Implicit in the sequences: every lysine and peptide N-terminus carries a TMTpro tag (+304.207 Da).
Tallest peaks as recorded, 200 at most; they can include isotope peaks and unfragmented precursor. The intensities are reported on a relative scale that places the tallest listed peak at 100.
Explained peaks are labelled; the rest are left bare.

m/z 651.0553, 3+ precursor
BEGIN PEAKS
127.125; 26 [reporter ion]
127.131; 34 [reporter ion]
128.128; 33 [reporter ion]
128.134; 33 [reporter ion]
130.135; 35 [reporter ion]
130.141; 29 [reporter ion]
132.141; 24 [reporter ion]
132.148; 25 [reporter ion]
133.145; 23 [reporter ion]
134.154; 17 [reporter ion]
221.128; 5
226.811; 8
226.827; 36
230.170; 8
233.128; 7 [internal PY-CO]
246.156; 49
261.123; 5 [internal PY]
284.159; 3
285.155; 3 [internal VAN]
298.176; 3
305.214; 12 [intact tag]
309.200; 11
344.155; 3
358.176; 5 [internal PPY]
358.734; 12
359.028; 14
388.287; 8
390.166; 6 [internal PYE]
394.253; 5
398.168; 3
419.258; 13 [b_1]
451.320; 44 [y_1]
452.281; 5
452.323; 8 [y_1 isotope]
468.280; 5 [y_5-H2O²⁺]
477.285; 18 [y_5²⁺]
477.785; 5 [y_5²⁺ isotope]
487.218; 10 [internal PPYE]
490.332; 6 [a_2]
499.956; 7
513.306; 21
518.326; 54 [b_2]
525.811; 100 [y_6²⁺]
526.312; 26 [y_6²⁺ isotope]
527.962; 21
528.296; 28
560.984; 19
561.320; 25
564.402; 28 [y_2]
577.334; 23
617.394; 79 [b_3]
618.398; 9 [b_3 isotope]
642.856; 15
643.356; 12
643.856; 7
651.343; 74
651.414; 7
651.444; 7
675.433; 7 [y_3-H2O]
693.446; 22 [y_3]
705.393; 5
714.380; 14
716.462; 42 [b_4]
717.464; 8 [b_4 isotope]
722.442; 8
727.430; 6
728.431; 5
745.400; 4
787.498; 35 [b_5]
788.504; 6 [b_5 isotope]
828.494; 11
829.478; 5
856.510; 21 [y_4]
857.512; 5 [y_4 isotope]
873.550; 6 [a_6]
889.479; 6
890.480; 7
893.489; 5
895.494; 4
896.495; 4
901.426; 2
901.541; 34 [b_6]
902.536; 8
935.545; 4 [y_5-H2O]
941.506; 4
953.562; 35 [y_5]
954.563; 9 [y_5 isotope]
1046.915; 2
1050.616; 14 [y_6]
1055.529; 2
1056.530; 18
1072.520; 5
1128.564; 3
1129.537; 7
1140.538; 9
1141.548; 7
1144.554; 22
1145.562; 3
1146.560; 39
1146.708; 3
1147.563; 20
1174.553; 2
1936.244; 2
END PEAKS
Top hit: NVVVANPPYELK
Probability: 99%
Molecular formula: C78[13C]14H149N17[15N]4O24; Monoisotopic mass: 1950.1435 Da; Precursor error: +0.3 ppm; Matched intensity: 59%; Bond coverage: 11 of 11; Protein's organism: Bdellovibrio bacteriovorus

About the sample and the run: The sample was prepared from Bdellovibrio bacteriovorus HD100. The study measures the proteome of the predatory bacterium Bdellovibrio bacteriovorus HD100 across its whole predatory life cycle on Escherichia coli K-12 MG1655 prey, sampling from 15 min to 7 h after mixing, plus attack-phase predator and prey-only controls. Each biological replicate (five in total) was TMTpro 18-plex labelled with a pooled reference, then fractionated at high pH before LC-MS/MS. Protease used: trypsin. The instrument was Orbitrap Fusion Lumos.